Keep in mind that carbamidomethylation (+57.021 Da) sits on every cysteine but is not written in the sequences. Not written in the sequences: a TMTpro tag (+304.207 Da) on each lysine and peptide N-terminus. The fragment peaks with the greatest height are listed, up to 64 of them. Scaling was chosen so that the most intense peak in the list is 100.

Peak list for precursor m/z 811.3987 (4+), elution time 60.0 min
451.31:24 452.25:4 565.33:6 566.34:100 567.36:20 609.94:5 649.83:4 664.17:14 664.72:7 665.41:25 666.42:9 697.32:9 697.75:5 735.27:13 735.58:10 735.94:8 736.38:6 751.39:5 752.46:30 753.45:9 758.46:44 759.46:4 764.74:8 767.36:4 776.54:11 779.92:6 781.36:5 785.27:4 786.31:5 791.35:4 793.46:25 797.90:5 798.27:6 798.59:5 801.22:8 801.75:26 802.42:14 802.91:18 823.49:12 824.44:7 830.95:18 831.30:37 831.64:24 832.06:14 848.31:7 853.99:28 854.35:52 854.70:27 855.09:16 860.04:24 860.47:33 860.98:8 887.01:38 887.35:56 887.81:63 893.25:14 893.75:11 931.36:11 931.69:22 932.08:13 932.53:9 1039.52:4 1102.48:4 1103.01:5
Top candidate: GIPVM[Oxidation]GHSEGICHMYVDSEASVDK
Match probability: 0.75
Other contenders: GIPVMGHSEGICHM[Oxidation]YVDSEASVDK, probability 0.25
Positional isomers that this scan does not fully resolve.
Protein match: Delta-1-pyrroline-5-carboxylate synthase (ALDH18A1, P54886)
Position in protein: 573-596
Organism: Homo sapiens
Precursor neutral mass: 3241.566 Da
Fragment ions for the first candidate:
451.31 24 y1
452.25 4 y1 13C
565.33 6 none
566.34 100 y2
567.36 20 y2 13C
609.94 5 none
649.83 4 none
664.17 14 b15³⁺
664.72 7 none
665.41 25 y3
666.42 9 y3 13C
697.32 9 b16³⁺
697.75 5 none
735.27 13 none
735.58 10 b17³⁺ or y4-NH3
735.94 8 none
736.38 6 none
751.39 5 none
752.46 30 y4
753.45 9 y4 13C
758.46 44 none
759.46 4 none
764.74 8 none
767.36 4 none
776.54 11 none
779.92 6 b12²⁺
781.36 5 none
785.27 4 none
786.31 5 none
791.35 4 none
793.46 25 none
797.90 5 none
798.27 6 none
798.59 5 none
801.22 8 none
801.75 26 none
802.42 14 none
802.91 18 none
823.49 12 y5
824.44 7 y5 13C
830.95 18 none
831.30 37 b20³⁺
831.64 24 none
832.06 14 none
848.31 7 none
853.99 28 none
854.35 52 none
854.70 27 none
855.09 16 none
860.04 24 none
860.47 33 b21³⁺
860.98 8 none
887.01 38 none
887.35 56 none
887.81 63 none
893.25 14 b22³⁺
893.75 11 none
931.36 11 none
931.69 22 b23³⁺
932.08 13 none
932.53 9 none
1039.52 4 y7
1102.48 4 b17²⁺
1103.01 5 none

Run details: The specimen is from Homo sapiens. The sample: strain: Ramos; material: cells; extract: streptavidin enrichment of probe-labelled proteins (protein-directed ABPP); method: TMT multiplex, MS3, Orbitrap; multiplexed conditions: DMSO or competitors FWG-1A, FWG-1B, FWG-2A, FWG-2B (50 µM, 3 h) followed by alkyne probes FWG-3A, FWG-3B, FWG-4A, FWG-4B (10 µM, 1 h); fraction: 06. Digestion enzyme: trypsin. Ion dissociation was performed by CID. Fragment tolerance: 0.5 m/z.